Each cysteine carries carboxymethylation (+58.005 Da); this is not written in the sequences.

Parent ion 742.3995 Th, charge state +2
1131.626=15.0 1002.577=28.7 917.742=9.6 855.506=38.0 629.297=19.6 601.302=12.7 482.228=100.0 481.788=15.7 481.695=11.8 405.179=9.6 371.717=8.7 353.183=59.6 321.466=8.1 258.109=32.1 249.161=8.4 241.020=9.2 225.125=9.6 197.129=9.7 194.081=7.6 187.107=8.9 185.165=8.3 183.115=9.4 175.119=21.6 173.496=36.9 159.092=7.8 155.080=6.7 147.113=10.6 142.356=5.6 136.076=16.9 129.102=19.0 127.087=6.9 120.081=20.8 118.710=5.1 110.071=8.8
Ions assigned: 482.228 b4, 353.183 b3, 855.506 y7, 258.109 QE internal, 1002.577 y8, 175.119 y1, 120.081 immonium F, 629.297 b5, 1131.626 y9, 601.302 a5, 197.129 a2, 405.179 QEF internal, 225.125 b2, 371.717 y6++
Potential peptides:
- [-17.0265]-QLQEFIPNIKDR (confidence 99%)
Modified residues: cyclisation to pyroglutamate on the N-terminus
Elemental formula: C67H106N18O20
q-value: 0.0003
From protein: Transcription termination factor 1 (TTF1, Q15361)
Protein positions: 497-508
Stretches of unproven order: Q1-L2, P7-D11

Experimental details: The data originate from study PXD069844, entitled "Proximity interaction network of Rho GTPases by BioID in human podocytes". Species sampled: Homo sapiens. Sample conditions: material: immortalized podocytes, streptavidin pulldown; treatment: BioID bait Cdc42; genotype: wild type. Peptides were generated by digestion with trypsin. Recorded on Orbitrap Fusion.